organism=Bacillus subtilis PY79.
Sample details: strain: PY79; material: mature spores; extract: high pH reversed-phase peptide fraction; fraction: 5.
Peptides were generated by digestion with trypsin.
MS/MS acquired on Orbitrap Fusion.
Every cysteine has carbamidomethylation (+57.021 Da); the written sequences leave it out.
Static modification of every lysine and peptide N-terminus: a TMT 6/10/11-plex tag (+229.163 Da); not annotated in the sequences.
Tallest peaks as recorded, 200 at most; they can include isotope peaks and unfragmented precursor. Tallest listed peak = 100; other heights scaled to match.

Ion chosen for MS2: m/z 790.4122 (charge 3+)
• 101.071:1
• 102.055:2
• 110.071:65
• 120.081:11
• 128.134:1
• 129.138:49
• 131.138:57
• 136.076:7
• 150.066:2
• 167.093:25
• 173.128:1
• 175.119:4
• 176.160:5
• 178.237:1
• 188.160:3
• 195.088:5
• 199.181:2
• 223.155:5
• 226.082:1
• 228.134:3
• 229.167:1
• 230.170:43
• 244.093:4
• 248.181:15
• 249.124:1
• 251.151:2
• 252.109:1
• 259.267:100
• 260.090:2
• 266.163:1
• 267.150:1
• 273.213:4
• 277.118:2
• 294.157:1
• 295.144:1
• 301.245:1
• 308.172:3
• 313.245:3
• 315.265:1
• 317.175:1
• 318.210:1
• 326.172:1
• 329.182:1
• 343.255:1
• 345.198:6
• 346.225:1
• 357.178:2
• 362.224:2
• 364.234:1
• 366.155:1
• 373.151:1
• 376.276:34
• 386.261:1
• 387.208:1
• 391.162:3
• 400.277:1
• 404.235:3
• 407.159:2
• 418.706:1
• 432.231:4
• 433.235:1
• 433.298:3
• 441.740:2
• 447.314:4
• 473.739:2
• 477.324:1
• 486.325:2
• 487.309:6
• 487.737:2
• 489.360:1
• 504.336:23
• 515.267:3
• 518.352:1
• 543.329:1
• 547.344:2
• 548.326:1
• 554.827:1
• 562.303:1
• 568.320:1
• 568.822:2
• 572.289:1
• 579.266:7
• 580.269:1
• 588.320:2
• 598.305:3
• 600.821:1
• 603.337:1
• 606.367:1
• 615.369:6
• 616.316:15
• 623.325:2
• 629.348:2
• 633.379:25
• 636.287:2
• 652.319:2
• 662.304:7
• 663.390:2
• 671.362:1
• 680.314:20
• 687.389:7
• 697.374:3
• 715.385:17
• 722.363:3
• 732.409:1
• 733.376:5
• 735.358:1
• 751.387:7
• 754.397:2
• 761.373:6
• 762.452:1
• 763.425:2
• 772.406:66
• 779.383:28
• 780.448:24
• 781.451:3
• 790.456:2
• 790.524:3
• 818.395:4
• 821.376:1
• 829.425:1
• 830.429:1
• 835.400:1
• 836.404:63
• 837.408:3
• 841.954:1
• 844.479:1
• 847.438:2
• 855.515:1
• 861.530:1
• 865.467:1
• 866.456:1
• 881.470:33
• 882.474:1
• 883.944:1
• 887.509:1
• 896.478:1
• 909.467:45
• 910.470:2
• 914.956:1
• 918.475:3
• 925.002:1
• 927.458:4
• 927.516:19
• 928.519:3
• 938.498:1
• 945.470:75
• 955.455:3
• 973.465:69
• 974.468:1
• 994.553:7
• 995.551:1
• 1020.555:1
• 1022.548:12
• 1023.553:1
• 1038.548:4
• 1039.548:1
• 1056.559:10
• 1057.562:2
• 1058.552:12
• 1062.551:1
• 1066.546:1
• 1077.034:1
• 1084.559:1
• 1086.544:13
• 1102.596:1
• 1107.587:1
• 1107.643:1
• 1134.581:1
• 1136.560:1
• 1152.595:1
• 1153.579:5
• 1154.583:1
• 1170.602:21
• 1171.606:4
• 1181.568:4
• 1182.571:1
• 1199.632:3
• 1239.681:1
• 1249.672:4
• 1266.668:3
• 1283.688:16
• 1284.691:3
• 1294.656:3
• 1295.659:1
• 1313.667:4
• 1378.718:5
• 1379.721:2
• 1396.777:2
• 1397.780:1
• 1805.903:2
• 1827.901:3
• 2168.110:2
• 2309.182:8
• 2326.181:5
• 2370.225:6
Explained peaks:
  376.276 y1
  504.336 y2
  633.379 y3
  780.448 y4
  927.516 y5
  1056.559 y6
  1170.602 y7
  1283.688 y8
  1396.777 y9
  345.198 b1
  432.231 b2
  579.266 b3
  680.314 b4
  779.383 b5
  836.404 b6
  973.465 b7
  1086.544 b8
  1199.632 b9
  1313.667 b10
  486.325 y2-H2O
  487.309 y2-NH3
  615.369 y3-H2O
  763.425 y4-NH3
  1038.548 y6-H2O
  1152.595 y7-H2O
  1153.579 y7-NH3
  1266.668 y8-NH3
  515.267 b3-CH4SO
  616.316 b4-CH4SO
  662.304 b4-H2O
  715.385 b5-CH4SO
  761.373 b5-H2O
  772.406 b6-CH4SO
  818.395 b6-H2O
  909.467 b7-CH4SO
  955.455 b7-H2O
  1022.548 b8-CH4SO
  1249.672 b10-CH4SO
  1378.718 b11-CH4SO
  404.235 a2
  652.319 a4
  751.387 a5
  945.470 a7
  1058.552 a8
  167.093 internal GH-CO
  195.088 internal GH
  223.155 internal HI-CO
  226.082 internal NE-H2O
  228.134 internal IN
  244.093 internal NE
  249.124 internal EF-CO
  251.151 internal HI
  267.150 internal FF-CO
  277.118 internal EF
  294.157 internal VGH
  295.144 internal FF
  308.172 internal GHI
  357.178 internal INE
  364.234 internal HII
  373.151 internal NEF-H2O
  391.162 internal NEF
  101.071 immonium Q
  102.055 immonium E
  110.071 immonium H
  120.081 immonium F
  230.170 tag ion
  128.134 reporter ion
  129.138 reporter ion
  131.138 reporter ion
  433.235 b2 M+1
  580.269 b3 M+1
  781.451 y4 M+1
  837.408 b6 M+1
  910.470 b7-CH4SO M+1
  928.519 y5 M+1
  974.468 b7 M+1
  1023.553 b8-CH4SO M+1
  1039.548 y6-H2O M+1
  1057.562 y6 M+1
  1154.583 y7-NH3 M+1
  1171.606 y7 M+1
  1284.691 y8 M+1
  1379.721 b11-CH4SO M+1
  1397.780 y9 M+1
Putative peptide: DSM(ox)TVGHIINEFFEQK (prob. 0.99)
Mods: oxidation on M3; Molecular formula: C100[13C]8H167N23[15N]2O32S; Monoisotopic mass: 2368.2139 Da; Precursor mass error: +0.4 ppm; Explained intensity: 75%; Bonds covered: 15 of 15; Measured neutral mass: 2368.215 Da